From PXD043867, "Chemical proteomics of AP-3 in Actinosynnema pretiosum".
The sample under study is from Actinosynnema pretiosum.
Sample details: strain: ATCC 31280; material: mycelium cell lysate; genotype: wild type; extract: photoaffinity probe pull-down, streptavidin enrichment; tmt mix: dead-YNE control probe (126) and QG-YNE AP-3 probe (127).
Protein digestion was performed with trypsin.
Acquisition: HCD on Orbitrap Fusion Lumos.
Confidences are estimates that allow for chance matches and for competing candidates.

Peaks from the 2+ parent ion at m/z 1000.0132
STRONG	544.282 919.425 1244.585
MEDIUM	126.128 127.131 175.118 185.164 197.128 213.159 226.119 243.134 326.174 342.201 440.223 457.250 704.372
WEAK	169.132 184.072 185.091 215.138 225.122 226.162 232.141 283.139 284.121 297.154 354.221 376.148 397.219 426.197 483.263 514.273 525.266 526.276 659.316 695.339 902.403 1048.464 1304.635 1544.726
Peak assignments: 175.118 (y1 +R), 232.141 (y2 +G), 457.250 (y4 +PQ), 544.282 (y5 +S), 919.425 (y8 +PYD), 1048.464 (y9 +E), 1244.585 (y11 +PV), 1544.726 (y15), 213.159 (b2 +VL), 342.201 (b3 +E), 440.223 (y4-NH3), 526.276 (y5-H2O), 902.403 (y8-NH3), 185.164 (a2), 169.132 (VP-CO internal), 185.091 (SP internal), 197.128 (VP internal), 215.138 (LE-CO internal), 225.122 (LE-H2O internal), 226.119 (PQ internal), 243.134 (LE internal), 283.139 (PQG internal), 376.148 (PYD internal)
Top candidate: VLELGGSVPVEPYDSPQGR
Confidence: near certain, 99%
Modified residues: none; Molecular formula: C88H139N23O30; Calculated mass: 1998.0058 Da; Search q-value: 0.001; Organism: Actinosynnema pretiosum; Measured neutral mass: 1998.012 Da; Stretches of unproven order: V1-L2, G5-V8, P9-V10, P12-D14, P16-Q17